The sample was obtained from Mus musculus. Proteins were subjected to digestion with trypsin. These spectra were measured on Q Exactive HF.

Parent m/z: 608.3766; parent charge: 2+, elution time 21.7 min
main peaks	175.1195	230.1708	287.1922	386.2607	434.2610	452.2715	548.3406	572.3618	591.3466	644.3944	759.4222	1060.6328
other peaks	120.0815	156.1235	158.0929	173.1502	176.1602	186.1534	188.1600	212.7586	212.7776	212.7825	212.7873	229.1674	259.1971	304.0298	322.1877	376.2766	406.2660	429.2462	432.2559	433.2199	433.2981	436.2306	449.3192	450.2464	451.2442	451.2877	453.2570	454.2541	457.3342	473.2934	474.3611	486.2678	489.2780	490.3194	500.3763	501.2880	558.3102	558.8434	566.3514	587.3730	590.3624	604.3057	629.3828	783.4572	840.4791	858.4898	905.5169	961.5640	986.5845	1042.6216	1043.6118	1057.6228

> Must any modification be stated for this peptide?
Yes. Present: a TMT 6/10/11-plex tag on K2 and a TMT 6/10/11-plex tag on K8.

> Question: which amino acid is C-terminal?
K (lysine).

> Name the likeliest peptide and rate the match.
VK[+229.1629]DGPGGK[+229.1629] [99%]

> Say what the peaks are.
| m/z | ion |
|---|---|
| 230.1708 | whole tag |
| 644.3944 | y5 |
| 572.3618 | b3 |
| 759.4222 | y6 |
| 587.3730 | y4 |
| 558.8434 | y7^2 |
| 376.2766 | y1 |
| 457.3342 | b2 |
| 433.2981 | y2 |
| 629.3828 | b4 |
| 490.3194 | y3 |
| 473.2934 | y3-17 |
| 840.4791 | b7 |
| 783.4572 | b6 |